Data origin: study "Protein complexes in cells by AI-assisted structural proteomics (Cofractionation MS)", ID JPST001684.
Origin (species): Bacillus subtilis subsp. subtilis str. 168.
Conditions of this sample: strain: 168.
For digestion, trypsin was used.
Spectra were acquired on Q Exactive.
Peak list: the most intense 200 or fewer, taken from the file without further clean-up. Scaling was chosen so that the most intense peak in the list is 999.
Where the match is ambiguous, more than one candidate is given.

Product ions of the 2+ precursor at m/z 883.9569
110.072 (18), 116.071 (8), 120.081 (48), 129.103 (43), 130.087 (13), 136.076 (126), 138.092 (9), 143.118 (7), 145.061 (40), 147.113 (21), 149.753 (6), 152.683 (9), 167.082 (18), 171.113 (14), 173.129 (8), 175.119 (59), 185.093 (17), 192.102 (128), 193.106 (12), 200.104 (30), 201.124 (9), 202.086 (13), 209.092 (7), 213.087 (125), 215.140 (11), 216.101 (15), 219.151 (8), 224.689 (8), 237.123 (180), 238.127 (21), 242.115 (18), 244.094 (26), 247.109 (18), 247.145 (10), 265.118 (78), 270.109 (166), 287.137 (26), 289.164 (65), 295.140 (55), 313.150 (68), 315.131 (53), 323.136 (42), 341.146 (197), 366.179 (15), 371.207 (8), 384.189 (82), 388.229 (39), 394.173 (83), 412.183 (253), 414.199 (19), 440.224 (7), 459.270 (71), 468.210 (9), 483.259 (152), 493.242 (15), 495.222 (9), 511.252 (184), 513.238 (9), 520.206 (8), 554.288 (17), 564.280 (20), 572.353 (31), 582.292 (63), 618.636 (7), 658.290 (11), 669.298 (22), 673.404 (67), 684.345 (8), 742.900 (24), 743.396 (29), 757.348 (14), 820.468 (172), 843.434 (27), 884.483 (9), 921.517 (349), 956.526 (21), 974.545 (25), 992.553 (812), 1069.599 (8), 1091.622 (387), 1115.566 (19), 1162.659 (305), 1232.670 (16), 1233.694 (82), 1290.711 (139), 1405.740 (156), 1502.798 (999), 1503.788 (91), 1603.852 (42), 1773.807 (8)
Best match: YTPN[Deamidated]GAAVATFTLAVNR
Estimated confidence: 0.99
Competing matches: none
Mods: deamidation on N4
Molecular formula: C79H123N21O25
Precursor mass error: -0.4 ppm
Bonds covered: 16 of 16
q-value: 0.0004
Protein match: Single-stranded DNA-binding protein A (ssbA, P37455)
Protein positions: 19-35
Taxon: Bacillus subtilis
Peak annotations: 120.081: imm(F), 136.076: imm(Y), 143.118: int(AV-CO), 171.113: int(AV), 175.119: y1, 185.093: int(PN[Deamidated]-CO), 200.104: int(GAA), 213.087: int(PN[Deamidated]), 215.140: int(TL), 237.123: a2, 238.127: a2+i, 244.094: int(N[Deamidated]GA), 247.109: b2-H2O, 265.118: b2, 270.109: int(PN[Deamidated]G), 289.164: y2, 315.131: int(N[Deamidated]GAA), 341.146: int(PN[Deamidated]GA), 371.207: y3-NH3, 388.229: y3, 412.183: int(PN[Deamidated]GAA), 459.270: y4, 511.252: int(PN[Deamidated]GAAV), 572.353: y5, 658.290: b7-H2O, 673.404: y6, 742.900: y15-H2O^2, 743.396: y15-NH3^2, 757.348: b8-H2O, 820.468: y7, 921.517: y8, 974.545: y9-H2O, 992.553: y9, 1091.622: y10, 1162.659: y11, 1233.694: y12, 1290.711: y13, 1405.740: y14, 1502.798: y15, 1503.788: y15+i, 1603.852: y16